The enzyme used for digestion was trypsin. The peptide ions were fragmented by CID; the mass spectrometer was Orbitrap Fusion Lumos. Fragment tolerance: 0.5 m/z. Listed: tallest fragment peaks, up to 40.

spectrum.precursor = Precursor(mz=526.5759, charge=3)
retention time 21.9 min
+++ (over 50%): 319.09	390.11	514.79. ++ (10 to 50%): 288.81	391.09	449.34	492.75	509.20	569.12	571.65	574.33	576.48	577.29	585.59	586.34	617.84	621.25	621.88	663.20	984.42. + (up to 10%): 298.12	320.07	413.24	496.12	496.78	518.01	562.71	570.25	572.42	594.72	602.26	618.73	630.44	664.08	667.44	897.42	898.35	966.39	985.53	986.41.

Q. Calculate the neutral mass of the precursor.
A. 1576.706 Da, found by subtracting 1.00728 from the m/z and multiplying the difference by 3.

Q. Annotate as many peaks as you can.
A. 319.09 y3; 390.11 y4; 576.48 y5; 288.81 y5 2+; 663.20 y6; 496.12 y9 2+; 574.33 y10 2+; 617.84 y11 2+; 667.44 y12 2+; 594.72 b10 2+; 630.44 b11 2+; 413.24 b4-H2O; 569.12 b5-H2O; 449.34 b8-H2O 2+; 984.42 b9-H2O; 492.75 b9-H2O 2+; 585.59 b10-H2O 2+; 621.25 b11-H2O 2+; 391.09 y4 isotope; 577.29 y5 isotope; 664.08 y6 isotope; 985.53 b9-H2O isotope

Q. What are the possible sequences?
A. EDVSRPCQSWAGSR (prob. 0.99)